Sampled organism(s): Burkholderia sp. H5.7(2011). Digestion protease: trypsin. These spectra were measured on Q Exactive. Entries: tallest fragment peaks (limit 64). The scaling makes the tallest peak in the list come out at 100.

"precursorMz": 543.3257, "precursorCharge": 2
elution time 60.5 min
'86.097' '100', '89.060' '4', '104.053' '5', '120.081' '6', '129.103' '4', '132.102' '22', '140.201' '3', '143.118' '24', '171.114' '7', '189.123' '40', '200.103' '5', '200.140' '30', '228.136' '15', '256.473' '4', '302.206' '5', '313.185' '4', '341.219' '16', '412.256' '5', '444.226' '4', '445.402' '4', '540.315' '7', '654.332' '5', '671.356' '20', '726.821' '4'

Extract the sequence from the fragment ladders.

The precursor is at m/z 543.3257, its charge is 2+, and its neutral mass is 1084.637 Da.

The y ions, taken from the C-terminus, build up from water plus a proton (19.018):
y1 132.102: +113.084 = L/I
y2 189.123: +57.021 = G
y3 302.206: +113.083 = L/I
End of the y ladder to MH+: 783.44 = a stretch that the mass alone does not identify

b series, N-terminal residue first, counted from a proton (1.007):
b2 228.136: +227.129 = a gap, perhaps A + R, or L/I + N, or Q + V
b3 341.219: +113.083 = L/I
b4 412.256: +71.037 = A
b5 540.315: +128.059 = Q
b6 671.356: +131.041 = M

Joining the ladders at b 671.356 and y 302.206: 113.09 = L/I

Sequence with mass gaps: [gap 227.129]LAQMLLGL. Any L could be I.

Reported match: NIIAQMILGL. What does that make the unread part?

The gap of 227.129 is NI, calculated 227.127.
Total: 1084.631 Da calculated, 1084.637 Da from the precursor.

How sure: almost certain
What each peak is: 132.102 is y1 +L | 189.123 is y2 +G | 302.206 is y3 +L | 228.136 is b2 +NI | 341.219 is b3 +I | 412.256 is b4 +A | 540.315 is b5 +Q | 671.356 is b6 +M | 171.114 is y2-H2O | 654.332 is b6-NH3 | 200.140 is a2 | 200.103 is internal AQ | 313.185 is internal IAQ | 444.226 is internal IAQM | 86.097 is imm L/I | 104.053 is imm M